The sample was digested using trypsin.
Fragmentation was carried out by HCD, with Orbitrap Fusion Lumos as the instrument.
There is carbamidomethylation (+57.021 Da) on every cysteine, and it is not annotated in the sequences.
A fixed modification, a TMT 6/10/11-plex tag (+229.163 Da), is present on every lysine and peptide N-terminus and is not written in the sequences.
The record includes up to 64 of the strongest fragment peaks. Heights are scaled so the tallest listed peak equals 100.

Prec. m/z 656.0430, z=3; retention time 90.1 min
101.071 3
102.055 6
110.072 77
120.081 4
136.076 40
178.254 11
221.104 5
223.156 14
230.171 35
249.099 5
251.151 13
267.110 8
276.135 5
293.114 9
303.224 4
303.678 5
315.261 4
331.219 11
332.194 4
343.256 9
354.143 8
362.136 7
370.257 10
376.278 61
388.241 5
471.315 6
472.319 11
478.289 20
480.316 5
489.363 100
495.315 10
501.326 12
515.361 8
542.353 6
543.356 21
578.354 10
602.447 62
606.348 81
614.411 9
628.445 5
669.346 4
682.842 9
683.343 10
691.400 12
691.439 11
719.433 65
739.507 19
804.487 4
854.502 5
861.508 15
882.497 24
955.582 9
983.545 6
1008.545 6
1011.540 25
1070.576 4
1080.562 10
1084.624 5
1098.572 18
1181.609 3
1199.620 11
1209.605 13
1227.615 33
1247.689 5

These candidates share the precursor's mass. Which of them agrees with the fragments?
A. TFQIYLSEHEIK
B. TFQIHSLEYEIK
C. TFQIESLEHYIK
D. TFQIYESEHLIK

The answer is TFQIYESEHLIK, option D. For the b and y ions, the match counts are 9 for A, 7 for B, 7 for C and 17 for D.

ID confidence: 99%
Assignments:
489.363 y2
606.348 b3
110.072 immonium H
719.433 b4
602.447 y3
376.278 y1
136.076 immonium Y
230.171 tag ion
1227.615 b8
1011.540 b6
882.497 b5
478.289 b2
739.507 y4
1098.572 b7
223.156 internal HL-CO
1209.605 b8-H2O
251.151 internal HL
331.219 b1
1199.620 a8
691.439 a4
370.257 y4++
1080.562 b7-H2O
578.354 a3
683.343 b9++ M+1
955.582 y6
293.114 internal YE
682.842 b9++
354.143 internal SEH
267.110 internal EH
102.055 immonium E
983.545 a6
1247.689 y8
276.135 internal FQ
854.502 a5
1084.624 y7
249.099 internal EH-H2O
120.081 immonium F
303.224 a1
1070.576 a7
101.071 immonium Q